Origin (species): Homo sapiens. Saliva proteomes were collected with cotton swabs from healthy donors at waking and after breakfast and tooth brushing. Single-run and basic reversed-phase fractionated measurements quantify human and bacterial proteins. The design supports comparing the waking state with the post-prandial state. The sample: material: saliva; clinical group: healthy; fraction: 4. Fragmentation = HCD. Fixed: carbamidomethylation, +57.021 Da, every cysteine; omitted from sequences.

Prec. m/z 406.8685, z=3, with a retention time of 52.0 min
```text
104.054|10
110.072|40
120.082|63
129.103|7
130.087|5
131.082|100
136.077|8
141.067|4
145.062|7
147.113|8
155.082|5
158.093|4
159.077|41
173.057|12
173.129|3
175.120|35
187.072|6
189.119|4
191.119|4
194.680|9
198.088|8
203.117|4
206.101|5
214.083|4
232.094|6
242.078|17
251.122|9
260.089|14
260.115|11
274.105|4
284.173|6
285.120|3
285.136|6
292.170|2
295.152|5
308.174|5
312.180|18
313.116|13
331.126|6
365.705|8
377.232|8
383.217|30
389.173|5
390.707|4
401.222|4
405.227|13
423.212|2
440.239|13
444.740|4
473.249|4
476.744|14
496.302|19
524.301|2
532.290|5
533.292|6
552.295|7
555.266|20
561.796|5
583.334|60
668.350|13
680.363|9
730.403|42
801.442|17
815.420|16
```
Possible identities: {"SADGSAFSLAHR": 0.99}
Modified residues: none; Monoisotopic mass: 1217.5789 Da; Explained intensity: 68%; Protein: 1-phosphatidylinositol 4,5-bisphosphate phosphodiesterase delta-1 (PLCD1, P51178); Position in protein: 281-292; Precursor neutral mass: 1217.584 Da; Residues whose order the peaks leave open: S1-A2
Ion assignments: 131.082 (a2) | 120.082 (F immonium) | 583.334 (y5) | 730.403 (y6) | 159.077 (b2) | 110.072 (H immonium) | 175.120 (y1) | 383.217 (y3) | 496.302 (y4) | 312.180 (y2) | 242.078 (int(DGS-H2O)) | 801.442 (y7) | 260.089 (int(DGS)) | 313.116 (b4-H2O) | 173.057 (int(DG)) | 365.705 (y6 2+) | 145.062 (int(GS)) | 187.072 (int(AD)) | 331.126 (b4) | 295.152 (y2-NH3) | 473.249 (y9 2+) | 401.222 (y7 2+) | 141.067 (b2-H2O) | 444.740 (y8 2+) | 274.105 (b3) | 158.093 (y1-NH3) | 292.170 (y5 2+)
Likely interfering peptide: PGLHFIDQHR, charge 3, m/z 407.22; its peaks: 155.082 (b2) | 405.227 (b4) | 440.239 (y3) | 552.295 (b5) | 555.266 (y4) | 668.350 (y5) | 815.420 (y6)